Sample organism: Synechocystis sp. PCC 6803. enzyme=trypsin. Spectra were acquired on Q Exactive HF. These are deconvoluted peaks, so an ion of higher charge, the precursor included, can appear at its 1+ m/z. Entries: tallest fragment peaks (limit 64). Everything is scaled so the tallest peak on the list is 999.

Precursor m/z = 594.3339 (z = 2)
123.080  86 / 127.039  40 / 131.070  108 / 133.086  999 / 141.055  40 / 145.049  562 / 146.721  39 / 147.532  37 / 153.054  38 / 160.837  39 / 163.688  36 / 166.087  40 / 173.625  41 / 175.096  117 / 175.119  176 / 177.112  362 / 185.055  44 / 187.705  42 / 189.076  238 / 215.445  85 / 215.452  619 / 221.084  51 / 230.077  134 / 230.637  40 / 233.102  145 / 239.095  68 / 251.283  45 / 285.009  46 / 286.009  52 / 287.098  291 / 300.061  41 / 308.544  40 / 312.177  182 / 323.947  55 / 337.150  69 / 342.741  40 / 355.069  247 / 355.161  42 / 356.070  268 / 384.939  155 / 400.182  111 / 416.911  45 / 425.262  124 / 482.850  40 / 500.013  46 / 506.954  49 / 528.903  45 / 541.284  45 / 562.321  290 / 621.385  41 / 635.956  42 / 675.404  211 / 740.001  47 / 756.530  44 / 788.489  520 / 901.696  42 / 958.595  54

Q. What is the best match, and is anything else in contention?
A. DNGILLHIHR
Confidence: 0.99
Other contenders: none close

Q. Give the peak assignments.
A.
175.119 y1
230.077 b2
287.098 b3
312.177 y2
400.182 b4
425.262 y3
562.321 y4
675.404 y5
788.489 y6
958.595 y8

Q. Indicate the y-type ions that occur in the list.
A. y1, y2, y3, y4, y5, y6 and y8.

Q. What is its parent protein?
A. Ribulose bisphosphate carboxylase large chain (cbbL, P54205), residues 281 to 290.

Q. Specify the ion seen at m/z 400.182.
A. m/z 400.182 is labelled b4, which refers to the first 4 residues (DNGI), charge 1+.